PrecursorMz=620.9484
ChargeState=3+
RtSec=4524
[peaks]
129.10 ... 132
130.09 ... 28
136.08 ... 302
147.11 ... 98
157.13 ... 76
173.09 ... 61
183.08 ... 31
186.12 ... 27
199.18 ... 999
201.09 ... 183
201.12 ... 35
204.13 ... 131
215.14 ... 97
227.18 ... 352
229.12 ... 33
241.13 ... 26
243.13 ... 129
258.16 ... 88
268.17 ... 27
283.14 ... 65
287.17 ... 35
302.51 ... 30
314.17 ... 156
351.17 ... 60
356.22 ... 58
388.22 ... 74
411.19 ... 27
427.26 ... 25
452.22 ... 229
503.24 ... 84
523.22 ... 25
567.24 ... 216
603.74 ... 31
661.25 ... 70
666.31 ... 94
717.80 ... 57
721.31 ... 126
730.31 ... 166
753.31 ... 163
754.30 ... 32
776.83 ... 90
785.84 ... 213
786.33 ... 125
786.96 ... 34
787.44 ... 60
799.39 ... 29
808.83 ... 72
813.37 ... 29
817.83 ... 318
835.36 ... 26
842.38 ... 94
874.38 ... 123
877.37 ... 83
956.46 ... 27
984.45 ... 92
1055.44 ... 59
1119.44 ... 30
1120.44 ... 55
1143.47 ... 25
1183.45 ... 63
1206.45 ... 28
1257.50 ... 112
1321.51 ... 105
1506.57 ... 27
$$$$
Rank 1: no peptide assigned
Measured neutral mass: 1859.823 Da

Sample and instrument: The specimen is from Nasonia vitripennis. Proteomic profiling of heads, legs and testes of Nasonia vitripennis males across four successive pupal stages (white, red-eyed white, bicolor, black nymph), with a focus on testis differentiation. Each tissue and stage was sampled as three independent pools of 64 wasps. Protease for the digest: trypsin. Mass spectrometer used: Q Exactive HF.